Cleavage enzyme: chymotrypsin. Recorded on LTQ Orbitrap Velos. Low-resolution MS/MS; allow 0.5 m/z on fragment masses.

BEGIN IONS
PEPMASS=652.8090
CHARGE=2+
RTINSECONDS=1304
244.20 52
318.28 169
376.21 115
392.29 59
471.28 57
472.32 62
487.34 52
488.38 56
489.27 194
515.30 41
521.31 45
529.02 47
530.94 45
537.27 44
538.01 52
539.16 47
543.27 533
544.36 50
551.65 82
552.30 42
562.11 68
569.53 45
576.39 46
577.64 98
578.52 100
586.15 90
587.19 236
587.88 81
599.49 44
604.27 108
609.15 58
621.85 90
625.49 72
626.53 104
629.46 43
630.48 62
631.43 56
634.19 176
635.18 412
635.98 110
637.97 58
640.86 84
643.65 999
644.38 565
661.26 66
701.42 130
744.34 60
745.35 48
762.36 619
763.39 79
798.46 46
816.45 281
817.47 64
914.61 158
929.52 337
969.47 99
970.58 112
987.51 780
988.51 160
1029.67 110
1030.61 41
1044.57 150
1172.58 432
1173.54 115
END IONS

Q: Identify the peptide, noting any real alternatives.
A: FGLPQTGDLDQN, probability 99%

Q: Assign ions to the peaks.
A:
* 244.20 = y2-NH3
* 318.28 = b3
* 376.21 = y3
* 471.28 = y4-H2O
* 472.32 = y4-NH3
* 489.27 = y4
* 515.30 = a5
* 543.27 = b5
* 544.36 = b5 M+1
* 587.19 = y5-NH3
* 604.27 = y5
* 643.65 = precursor-H2O++
* 661.26 = y6
* 701.42 = b7
* 744.34 = y7-H2O
* 762.36 = y7
* 763.39 = y7 M+1
* 798.46 = b8-H2O
* 816.45 = b8
* 817.47 = b8 M+1
* 929.52 = b9
* 969.47 = y9-H2O
* 987.51 = y9
* 988.51 = y9 M+1
* 1044.57 = b10
* 1172.58 = b11
* 1173.54 = b11 M+1

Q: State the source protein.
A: 72 kDa type IV collagenase (MMP2, P08253), residues 81 to 92.

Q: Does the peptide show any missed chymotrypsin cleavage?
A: Yes: after F1 and L9 (2 in all).

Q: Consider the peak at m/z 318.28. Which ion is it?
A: For m/z 318.28, the assignment is b3: the first 3 residues (FGL), charge 1+.

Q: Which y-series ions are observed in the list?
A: y3, y4, y5, y6, y7 and y9.